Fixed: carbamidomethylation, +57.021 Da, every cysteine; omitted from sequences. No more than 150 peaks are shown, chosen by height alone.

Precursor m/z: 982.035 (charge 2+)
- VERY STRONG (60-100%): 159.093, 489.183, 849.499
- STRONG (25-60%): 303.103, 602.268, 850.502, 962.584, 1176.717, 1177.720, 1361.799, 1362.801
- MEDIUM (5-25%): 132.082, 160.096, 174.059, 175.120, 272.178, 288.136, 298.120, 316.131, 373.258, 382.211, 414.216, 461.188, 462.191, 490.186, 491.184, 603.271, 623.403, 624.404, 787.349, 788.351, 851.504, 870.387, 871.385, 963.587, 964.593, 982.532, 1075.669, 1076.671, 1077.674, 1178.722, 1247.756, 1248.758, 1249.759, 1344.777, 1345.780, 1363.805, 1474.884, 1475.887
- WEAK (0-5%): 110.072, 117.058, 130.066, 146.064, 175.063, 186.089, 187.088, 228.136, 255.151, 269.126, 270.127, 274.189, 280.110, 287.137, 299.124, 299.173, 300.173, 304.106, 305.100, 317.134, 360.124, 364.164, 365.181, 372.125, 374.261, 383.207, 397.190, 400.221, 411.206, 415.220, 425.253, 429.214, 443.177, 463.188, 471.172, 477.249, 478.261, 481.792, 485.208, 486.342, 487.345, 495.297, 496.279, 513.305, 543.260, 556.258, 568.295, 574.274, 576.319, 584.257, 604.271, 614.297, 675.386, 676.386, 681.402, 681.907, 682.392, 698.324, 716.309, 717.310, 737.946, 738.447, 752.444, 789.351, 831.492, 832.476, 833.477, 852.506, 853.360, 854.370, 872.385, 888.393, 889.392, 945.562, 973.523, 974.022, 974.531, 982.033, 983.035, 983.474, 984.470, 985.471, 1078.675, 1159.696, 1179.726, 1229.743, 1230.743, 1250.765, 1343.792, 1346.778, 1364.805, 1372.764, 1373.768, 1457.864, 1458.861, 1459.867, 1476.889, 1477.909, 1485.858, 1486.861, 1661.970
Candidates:
  (+42.01)-MEWINATLLPEHIVVR [firm, 99%]
Modifications: acetylation on the N-terminus; Elemental formula: C90H143N23O24S; Explained intensity: 93%; Bond coverage: 15 of 15; Protein's organism: Homo sapiens; Measured neutral mass: 1962.055 Da; Stretches of unproven order: none
Interpreted peaks:
m/z 175.120: y(1)
m/z 274.189: y(2)
m/z 373.258: y(3)
m/z 486.342: y(4)
m/z 623.403: y(5)
m/z 752.444: y(6)
m/z 849.499: y(7)
m/z 962.584: y(8)
m/z 481.792: y(8)^2
m/z 1075.669: y(9)
m/z 1176.717: y(10)
m/z 1247.756: y(11)
m/z 1361.799: y(12)
m/z 681.402: y(12)^2
m/z 1474.884: y(13)
m/z 737.946: y(13)^2
m/z 174.059: b(1)
m/z 303.103: b(2)
m/z 489.183: b(3)
m/z 602.268: b(4)
m/z 716.309: b(5)
m/z 787.349: b(6)
m/z 888.393: b(7)
m/z 831.492: y(7)-H2O
m/z 832.476: y(7)-NH3
m/z 945.562: y(8)-NH3
m/z 1159.696: y(10)-NH3
m/z 1229.743: y(11)-H2O
m/z 1343.792: y(12)-H2O
m/z 1344.777: y(12)-NH3
m/z 1457.864: y(13)-NH3
m/z 471.172: b(3)-H2O
m/z 584.257: b(4)-H2O
m/z 870.387: b(7)-H2O
m/z 146.064: a(1)
m/z 461.188: a(3)
m/z 574.274: a(4)
m/z 973.523: parent-NH3^2
m/z 982.033: parent^2
m/z 186.089: int. NA
m/z 228.136: int. IN
m/z 269.126: int. NAT-H2O
m/z 272.178: int. WI-CO
m/z 287.137: int. NAT
m/z 288.136: int. EW-CO
m/z 298.120: int. EW-H2O
m/z 299.173: int. INA
m/z 300.173: int. WI
m/z 316.131: int. EW
m/z 364.164: int. PEH
m/z 400.221: int. INAT
m/z 411.206: int. EWI-H2O
m/z 414.216: int. WIN
m/z 429.214: int. EWI
m/z 477.249: int. LPEH
m/z 543.260: int. EWIN
m/z 576.319: int. PEHIV
m/z 675.386: int. PEHIVV
m/z 110.072: immonium H
m/z 159.093: immonium W
m/z 160.096: immonium W 13C
m/z 175.063: b(1) 13C
m/z 299.124: int. EW-H2O 13C
m/z 304.106: b(2) 13C
m/z 317.134: int. EW 13C
m/z 374.261: y(3) 13C
m/z 415.220: int. WIN 13C
m/z 462.191: a(3) 13C
m/z 487.345: y(4) 13C
m/z 490.186: b(3) 13C
m/z 603.271: b(4) 13C
m/z 604.271: b(4) 13C2
m/z 624.404: y(5) 13C
m/z 676.386: int. PEHIVV 13C
m/z 681.907: y(12)^2 13C
m/z 717.310: b(5) 13C
m/z 738.447: y(13)^2 13C
m/z 788.351: b(6) 13C
m/z 789.351: b(6) 13C2
m/z 833.477: y(7)-NH3 13C
m/z 850.502: y(7) 13C
m/z 851.504: y(7) 13C2
m/z 852.506: y(7) 13C3
m/z 871.385: b(7)-H2O 13C
m/z 872.385: b(7)-H2O 13C2
m/z 889.392: b(7) 13C
m/z 963.587: y(8) 13C
m/z 964.593: y(8) 13C2
m/z 974.022: parent-NH3^2 13C
m/z 974.531: parent-NH3^2 13C2
m/z 982.532: parent^2 13C
m/z 983.035: parent^2 13C2
m/z 1076.671: y(9) 13C
m/z 1077.674: y(9) 13C2
m/z 1078.675: y(9) 13C3
m/z 1177.720: y(10) 13C
m/z 1178.722: y(10) 13C2
m/z 1179.726: y(10) 13C3
m/z 1230.743: y(11)-H2O 13C
m/z 1248.758: y(11) 13C
m/z 1249.759: y(11) 13C2
m/z 1250.765: y(11) 13C3
m/z 1345.780: y(12)-NH3 13C
m/z 1346.778: y(12)-NH3 13C2
m/z 1362.801: y(12) 13C
m/z 1363.805: y(12) 13C2
m/z 1364.805: y(12) 13C3
m/z 1458.861: y(13)-NH3 13C
m/z 1459.867: y(13)-NH3 13C2
m/z 1475.887: y(13) 13C
m/z 1476.889: y(13) 13C2

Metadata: Species sampled: Homo sapiens. Tandem mass spectra were obtained by HCD.